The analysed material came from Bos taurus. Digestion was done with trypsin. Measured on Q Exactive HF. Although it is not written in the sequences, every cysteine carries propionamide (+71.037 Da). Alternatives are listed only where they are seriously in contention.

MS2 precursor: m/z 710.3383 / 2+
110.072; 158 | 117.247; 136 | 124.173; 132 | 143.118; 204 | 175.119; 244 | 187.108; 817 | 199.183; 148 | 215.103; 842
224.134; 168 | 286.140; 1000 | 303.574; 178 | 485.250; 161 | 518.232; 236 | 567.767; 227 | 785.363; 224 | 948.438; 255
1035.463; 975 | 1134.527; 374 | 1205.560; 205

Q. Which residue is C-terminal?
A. Arginine, R.

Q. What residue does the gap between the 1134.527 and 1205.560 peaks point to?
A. A gap of 71.033 fits alanine (A), residue mass 71.037.

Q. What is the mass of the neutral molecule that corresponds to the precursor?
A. 1418.662 Da; that is (m/z − 1.00728) times 2.

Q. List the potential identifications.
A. DVAVSYYHFYR
Certainty: 99%
Alternatives: -

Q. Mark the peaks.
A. [(286.14, "b3"), (1035.46, "y7"), (215.10, "b2"), (187.11, "a2"), (1134.53, "y8"), (948.44, "y6"), (175.12, "y1"), (518.23, "y7^2"), (567.77, "y8^2"), (785.36, "y5"), (1205.56, "y9"), (485.25, "y3"), (110.07, "immonium H")]